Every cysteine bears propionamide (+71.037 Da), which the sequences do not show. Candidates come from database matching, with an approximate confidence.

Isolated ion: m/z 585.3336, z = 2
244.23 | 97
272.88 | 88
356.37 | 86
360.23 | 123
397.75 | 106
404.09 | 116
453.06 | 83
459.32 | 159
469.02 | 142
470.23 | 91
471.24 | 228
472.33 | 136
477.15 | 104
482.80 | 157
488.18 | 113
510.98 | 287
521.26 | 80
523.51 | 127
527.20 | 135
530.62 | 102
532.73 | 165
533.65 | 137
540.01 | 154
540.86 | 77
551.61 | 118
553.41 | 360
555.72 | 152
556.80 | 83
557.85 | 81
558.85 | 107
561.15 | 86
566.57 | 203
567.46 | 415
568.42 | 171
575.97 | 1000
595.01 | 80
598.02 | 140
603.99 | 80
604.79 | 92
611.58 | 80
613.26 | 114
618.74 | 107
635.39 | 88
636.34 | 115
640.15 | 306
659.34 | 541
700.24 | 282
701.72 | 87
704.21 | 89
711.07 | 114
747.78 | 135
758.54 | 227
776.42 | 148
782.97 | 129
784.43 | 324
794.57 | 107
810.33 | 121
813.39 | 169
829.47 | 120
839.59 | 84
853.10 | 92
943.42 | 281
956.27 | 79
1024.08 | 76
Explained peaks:
- y3, 360.23
- y4, 459.32
- y6, 659.34
- y7, 758.54
- y8, 829.47
- y9, 943.42
- b6, 640.15
- b8, 810.33
- prec-18^2, 575.97
Match: LLNAVEAVNAR
Chance of being right: 99%
Formula: C50H88N16O16
Calculated monoisotopic mass: 1168.6564 Da
Error: -3.2 ppm
Share of listed intensity explained: 28%
From protein: UDP-glucose 6-dehydrogenase (Defa_12430, A0ABQ0E7N0)
Residues: 287-297
Order not shown by the fragments: N9-R11

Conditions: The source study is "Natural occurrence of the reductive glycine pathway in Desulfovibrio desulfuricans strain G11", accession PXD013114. The sample originates from Desulfovibrio falkowii. The sample: strain: G11 (DSM 7057); material: cells; medium: heterotrophic (acetate/H2/CO2/sulphate); time: late exponential phase. The peptides come from proteins digested with trypsin. Which instrument and fragmentation? LTQ Orbitrap and CID. Fragments were measured at unit resolution, so match them within 0.5 m/z.